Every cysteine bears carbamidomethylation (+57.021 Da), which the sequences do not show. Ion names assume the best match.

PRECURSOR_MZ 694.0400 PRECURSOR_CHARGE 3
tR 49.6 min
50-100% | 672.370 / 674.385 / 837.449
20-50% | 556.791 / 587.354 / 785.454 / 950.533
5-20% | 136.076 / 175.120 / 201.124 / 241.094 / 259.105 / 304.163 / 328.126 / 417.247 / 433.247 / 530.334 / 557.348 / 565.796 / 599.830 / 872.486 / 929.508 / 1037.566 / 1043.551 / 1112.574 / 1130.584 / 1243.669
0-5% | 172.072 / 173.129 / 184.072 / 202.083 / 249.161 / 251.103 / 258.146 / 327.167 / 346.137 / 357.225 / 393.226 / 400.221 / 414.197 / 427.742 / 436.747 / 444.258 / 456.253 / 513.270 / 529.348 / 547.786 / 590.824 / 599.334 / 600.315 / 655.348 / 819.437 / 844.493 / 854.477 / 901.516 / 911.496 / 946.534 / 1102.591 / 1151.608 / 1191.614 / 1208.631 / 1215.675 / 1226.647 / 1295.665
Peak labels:
175.120  y1
304.163  y2
417.247  y3
530.334  y4
587.354  y5
674.385  y6
837.449  y7
950.533  y8
1037.566  y9
1151.608  y10
1208.631  y11
1295.665  y12
357.225  b3
444.258  b4
672.370  b6
785.454  b7
872.486  b8
436.747  b8(2+)
929.508  b9
1043.551  b10
1130.584  b11
565.796  b11(2+)
1243.669  b12
400.221  y3-NH3
819.437  y7-H2O
1191.614  y11-NH3
655.348  b6-NH3
854.477  b8-H2O
427.742  b8-H2O(2+)
911.496  b9-H2O
456.253  b9-H2O(2+)
513.270  b10-H2O(2+)
1112.574  b11-H2O
556.791  b11-H2O(2+)
1226.647  b12-NH3
844.493  a8
901.516  a9
1102.591  a11
1215.675  a12
172.072  internal GN
173.129  internal VT-CO
184.072  internal NS-H2O
201.124  internal VT
202.083  internal NS
241.094  internal SGN-H2O
251.103  internal YS
258.146  internal LSG
259.105  internal SGN
346.137  internal SGNS
136.076  Imm-Y
Putative peptide: RVTSLDLSGNSLYSGLLER, confident, 99%
Monoisotopic mass: 2079.0960 Da
Precursor error: +1.0 ppm
Share of listed intensity explained: 92%
Backbone bonds with an ion: 15 of 18
From protein: Transforming growth factor beta activator LRRC32 (LRRC32, Q14392)
Order taken from the database: R1-T3, L5-D6

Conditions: Species: Homo sapiens. Fragmentation used: HCD.